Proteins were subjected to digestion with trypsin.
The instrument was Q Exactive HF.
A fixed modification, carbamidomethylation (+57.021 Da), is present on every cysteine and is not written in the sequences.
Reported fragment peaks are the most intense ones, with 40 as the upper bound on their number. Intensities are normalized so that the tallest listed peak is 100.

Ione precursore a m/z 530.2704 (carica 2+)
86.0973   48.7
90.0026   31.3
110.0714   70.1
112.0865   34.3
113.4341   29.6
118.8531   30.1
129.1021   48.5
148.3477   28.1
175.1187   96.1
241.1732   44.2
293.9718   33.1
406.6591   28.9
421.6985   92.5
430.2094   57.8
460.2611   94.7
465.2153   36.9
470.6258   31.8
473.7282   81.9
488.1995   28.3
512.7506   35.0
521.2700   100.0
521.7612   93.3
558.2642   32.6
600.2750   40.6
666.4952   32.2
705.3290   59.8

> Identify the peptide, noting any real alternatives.
ISHFDRER
Confidence in the match: secure
Alternatives: n/a

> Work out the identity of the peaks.
521.2700  precursor-H2O++
175.1187  y1
460.2611  y3
521.7612  precursor-NH3++
421.6985  y6-NH3++
473.7282  y7++
110.0714  H immonium
705.3290  y5-NH3
430.2094  y6++
86.0973  L/I immonium
600.2750  b5
465.2153  y7-NH3++
112.0865  R-NH3 immonium
558.2642  y4-NH3

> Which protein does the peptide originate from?
Catalase (BATR1942_17275, A0ABM5M2Q5), residues 69 to 76.